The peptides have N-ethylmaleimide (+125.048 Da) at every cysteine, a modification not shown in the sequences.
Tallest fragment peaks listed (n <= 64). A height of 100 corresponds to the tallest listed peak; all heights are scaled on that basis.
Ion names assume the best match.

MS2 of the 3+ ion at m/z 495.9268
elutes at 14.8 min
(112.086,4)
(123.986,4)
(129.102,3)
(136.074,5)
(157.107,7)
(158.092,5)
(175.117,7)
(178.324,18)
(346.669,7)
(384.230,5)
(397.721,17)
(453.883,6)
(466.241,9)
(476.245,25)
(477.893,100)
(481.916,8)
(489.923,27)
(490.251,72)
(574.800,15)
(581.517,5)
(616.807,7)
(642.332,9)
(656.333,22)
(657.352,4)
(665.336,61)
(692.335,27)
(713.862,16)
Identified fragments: 175.117 (y1 +R) | 466.241 (y4 +GAY) | 692.335 (y6 +PE) | 346.669 (y6++) | 616.807 (y11++) | 665.336 (y12++ +P) | 397.721 (b7++) | 574.800 (b11++) | 656.333 (b12++ +Y) | 157.107 (y1-H2O) | 158.092 (y1-NH3) | 489.923 (parent-H2O+++) | 490.251 (parent-NH3+++) | 112.086 (R-NH3 immonium) | 136.074 (Y immonium)
Candidates, best first: {"RPGQAQRPEGAYR": "high"}
Molecular formula: C62H100N24O19
Intensity explained: 59%
Backbone bonds with an ion: 6 of 12
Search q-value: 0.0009
Precursor neutral mass: 1484.759 Da
Order not shown by the fragments: G3-R7, P8-E9, G10-A11

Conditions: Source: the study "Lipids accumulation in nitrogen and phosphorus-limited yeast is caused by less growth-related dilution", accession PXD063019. The study covers Yarrowia lipolytica and Rhodotorula toruloides. The sample: strain: IFO0880; material: cells; method: label-free data-dependent acquisition, Orbitrap Fusion Lumos. The enzyme used for digestion was trypsin. Fragment ions were generated by HCD.